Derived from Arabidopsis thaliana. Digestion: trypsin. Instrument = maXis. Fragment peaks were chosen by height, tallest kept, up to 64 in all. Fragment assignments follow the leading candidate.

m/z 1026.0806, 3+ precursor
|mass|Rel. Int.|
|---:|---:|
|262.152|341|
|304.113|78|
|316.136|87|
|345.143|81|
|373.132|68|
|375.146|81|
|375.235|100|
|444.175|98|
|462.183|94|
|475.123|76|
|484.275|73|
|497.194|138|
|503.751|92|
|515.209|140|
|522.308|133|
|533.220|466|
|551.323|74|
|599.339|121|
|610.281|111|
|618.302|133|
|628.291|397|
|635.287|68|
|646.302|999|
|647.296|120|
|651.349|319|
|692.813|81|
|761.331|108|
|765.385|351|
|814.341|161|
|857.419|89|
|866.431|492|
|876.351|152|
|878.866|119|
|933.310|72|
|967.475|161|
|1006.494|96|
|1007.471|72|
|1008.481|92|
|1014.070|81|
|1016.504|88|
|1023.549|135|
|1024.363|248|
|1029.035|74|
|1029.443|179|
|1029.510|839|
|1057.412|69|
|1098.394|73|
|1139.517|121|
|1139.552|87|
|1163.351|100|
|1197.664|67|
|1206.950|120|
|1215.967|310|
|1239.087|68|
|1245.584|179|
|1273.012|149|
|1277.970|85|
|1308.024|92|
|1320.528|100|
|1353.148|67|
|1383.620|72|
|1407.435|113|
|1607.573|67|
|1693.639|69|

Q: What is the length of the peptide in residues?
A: Peptide length = 28 residues.

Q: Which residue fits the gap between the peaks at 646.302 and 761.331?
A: Measured gap 115.029 versus residue mass 115.027: a match to aspartate (D).

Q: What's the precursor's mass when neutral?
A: Result 3075.220 Da; calc: (m/z − 1.00728) × 3.

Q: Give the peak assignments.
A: {"262.152": "y(2)", "375.235": "y(3)", "522.308": "y(4)", "651.349": "y(5)", "765.385": "y(6)", "866.431": "y(7)", "967.475": "y(8)", "1139.517": "y(10)", "1383.620": "y(12)", "814.341": "y(14)^2", "878.866": "y(15)^2", "1057.412": "y(18)^2", "1215.967": "y(21)^2", "1308.024": "y(23)^2", "304.113": "b(3)", "462.183": "b(5)", "533.220": "b(6)", "646.302": "b(7)", "761.331": "b(8)", "876.351": "b(9)", "1320.528": "b(13)", "1693.639": "b(16)", "1006.494": "y(9)-H2O", "1007.471": "y(9)-NH3", "503.751": "y(9)-H2O^2", "1206.950": "y(21)-H2O^2", "373.132": "b(4)-H2O", "444.175": "b(5)-H2O", "515.209": "b(6)-H2O", "628.291": "b(7)-H2O", "345.143": "internal TNE"}

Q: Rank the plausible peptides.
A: SESSAAIDDSNDQEEDDEDGTTNEFLSR
Confidence: confident

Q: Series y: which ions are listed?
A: y2, y3, y4, y5, y6, y7, y8, y10, y12, y14, y15, y18, y21 and y23.